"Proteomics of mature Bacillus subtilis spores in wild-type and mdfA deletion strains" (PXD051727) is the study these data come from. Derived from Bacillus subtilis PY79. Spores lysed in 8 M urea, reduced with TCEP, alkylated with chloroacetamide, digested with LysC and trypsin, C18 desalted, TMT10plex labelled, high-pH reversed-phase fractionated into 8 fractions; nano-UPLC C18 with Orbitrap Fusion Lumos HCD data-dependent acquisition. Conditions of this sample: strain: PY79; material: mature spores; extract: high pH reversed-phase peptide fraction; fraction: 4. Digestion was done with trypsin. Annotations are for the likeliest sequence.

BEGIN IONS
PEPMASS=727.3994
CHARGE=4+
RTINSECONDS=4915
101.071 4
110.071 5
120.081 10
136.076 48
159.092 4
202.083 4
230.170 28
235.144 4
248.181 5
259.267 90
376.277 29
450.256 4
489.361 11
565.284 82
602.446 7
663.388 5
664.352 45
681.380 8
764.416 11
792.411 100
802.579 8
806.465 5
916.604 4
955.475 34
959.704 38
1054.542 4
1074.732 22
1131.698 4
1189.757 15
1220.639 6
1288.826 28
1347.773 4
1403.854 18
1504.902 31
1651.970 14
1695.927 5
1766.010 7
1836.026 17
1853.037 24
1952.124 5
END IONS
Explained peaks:
y1+	376.277
y2+	489.361
y3+	602.446
y4+	959.704
y5+	1074.732
y6+	1189.757
y7+	1288.826
y8+	1403.854
y9+	1504.902
y10+	1651.970
y11+	1766.010
y12+	1853.037
y13+	1952.124
b2+	450.256
b3+	565.284
b4+	664.352
b5+	792.411
b6+	955.475
b7+	1054.542
y12-NH3+	1836.026
a5+	764.416
internal-SN	202.083
imm(Q)	101.071
imm(F)	120.081
imm(Y)	136.076
cleaved tag	230.170
Candidate peptides: {"[TMT6plex]-GYDVQYVSNFTDVDDK[TMT6plex]LIK[TMT6plex]": "confident, 99%"}
Modifications: a TMT 6/10/11-plex tag on the N-terminus, a TMT 6/10/11-plex tag on K16 and a TMT 6/10/11-plex tag on K19; Molecular formula: C124[13C]12H211N26[15N]3O40; Error: +0.1 ppm; Backbone bonds with an ion: 17 of 18; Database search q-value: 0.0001; Neutral mass: 2905.568 Da